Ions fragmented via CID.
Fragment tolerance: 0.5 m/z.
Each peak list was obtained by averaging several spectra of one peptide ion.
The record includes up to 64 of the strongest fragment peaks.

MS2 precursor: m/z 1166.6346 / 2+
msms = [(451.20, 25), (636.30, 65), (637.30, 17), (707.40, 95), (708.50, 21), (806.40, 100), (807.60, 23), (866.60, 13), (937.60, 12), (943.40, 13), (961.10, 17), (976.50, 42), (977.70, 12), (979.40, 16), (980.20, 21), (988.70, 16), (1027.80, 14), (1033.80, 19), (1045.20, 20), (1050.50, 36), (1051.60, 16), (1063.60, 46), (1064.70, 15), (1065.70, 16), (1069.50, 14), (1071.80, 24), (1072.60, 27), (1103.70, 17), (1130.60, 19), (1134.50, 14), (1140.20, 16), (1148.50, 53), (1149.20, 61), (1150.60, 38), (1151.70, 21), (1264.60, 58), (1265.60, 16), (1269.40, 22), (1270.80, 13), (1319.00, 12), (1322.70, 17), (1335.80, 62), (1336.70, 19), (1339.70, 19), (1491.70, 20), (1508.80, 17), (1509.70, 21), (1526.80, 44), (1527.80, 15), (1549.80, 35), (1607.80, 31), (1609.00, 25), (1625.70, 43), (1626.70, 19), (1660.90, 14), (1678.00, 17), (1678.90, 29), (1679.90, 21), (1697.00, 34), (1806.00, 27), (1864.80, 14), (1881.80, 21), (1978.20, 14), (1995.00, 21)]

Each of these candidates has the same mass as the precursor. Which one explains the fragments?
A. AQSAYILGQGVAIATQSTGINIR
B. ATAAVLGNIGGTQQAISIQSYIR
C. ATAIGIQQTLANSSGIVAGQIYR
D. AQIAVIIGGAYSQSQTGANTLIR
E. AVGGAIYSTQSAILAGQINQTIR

C
Tally of matched b and y ions: 0 for A, 7 for B, 20 for C, 1 for D and 2 for E.

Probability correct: 99%
Peak identities: 451.20 y3, 636.30 y5, 707.40 y6, 708.50 y6 iso1, 806.40 y7, 807.60 y7 iso1, 976.50 y9, 979.40 b10-H2O or y19-H2O²⁺, 988.70 y19²⁺, 1045.20 y20²⁺, 1050.50 b11-H2O, 1051.60 b11-H2O iso1, 1063.60 y10, 1064.70 y10 iso1, 1150.60 y11, 1151.70 y11 iso1, 1264.60 y12, 1265.60 y12 iso1, 1335.80 y13, 1336.70 y13 iso1, 1339.70 b14-NH3, 1508.80 b16-H2O, 1509.70 b16-NH3, 1526.80 b16, 1527.80 b16 iso1, 1549.80 y15, 1607.80 b17-H2O, 1609.00 b17-H2O iso1, 1625.70 b17, 1626.70 b17 iso1, 1660.90 y16-NH3, 1678.00 y16, 1678.90 b18-H2O, 1697.00 b18, 1806.00 y17, 1995.00 b21